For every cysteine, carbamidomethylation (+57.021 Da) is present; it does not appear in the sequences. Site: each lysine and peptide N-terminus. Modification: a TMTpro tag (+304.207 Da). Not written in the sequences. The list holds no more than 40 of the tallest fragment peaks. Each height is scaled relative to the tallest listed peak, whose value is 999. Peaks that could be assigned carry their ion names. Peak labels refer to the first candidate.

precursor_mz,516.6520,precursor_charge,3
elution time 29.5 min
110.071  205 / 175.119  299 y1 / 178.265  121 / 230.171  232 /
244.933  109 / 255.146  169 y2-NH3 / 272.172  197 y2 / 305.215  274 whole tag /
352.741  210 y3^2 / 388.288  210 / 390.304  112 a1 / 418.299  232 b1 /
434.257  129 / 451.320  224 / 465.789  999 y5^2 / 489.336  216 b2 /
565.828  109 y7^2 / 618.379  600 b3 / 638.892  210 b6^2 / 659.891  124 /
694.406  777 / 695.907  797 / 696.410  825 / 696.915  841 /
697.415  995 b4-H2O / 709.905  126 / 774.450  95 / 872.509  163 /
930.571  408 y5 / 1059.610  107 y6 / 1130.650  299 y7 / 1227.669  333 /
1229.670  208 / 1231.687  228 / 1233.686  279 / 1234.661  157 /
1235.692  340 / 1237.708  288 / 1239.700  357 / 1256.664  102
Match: LAEPEKPR [99%]
Modified residues: only the fixed ones; Monoisotopic mass: 1546.9328 Da; Error: +0.9 ppm; Backbone bonds with an ion: 6 of 7; From protein: E3 ubiquitin-protein ligase makorin-2 (Mkrn2, Q9ERV1); Location: 354-361; Species: Mus musculus; Observed mass: 1546.934 Da

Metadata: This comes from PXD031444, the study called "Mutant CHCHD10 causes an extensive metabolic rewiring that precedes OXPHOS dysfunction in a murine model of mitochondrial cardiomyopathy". The sample was prepared from Mus musculus. Experimental condition: material: heart. The proteins were cleaved with trypsin. Mass spectrometer: Orbitrap Fusion Lumos. Fragmentation method: HCD.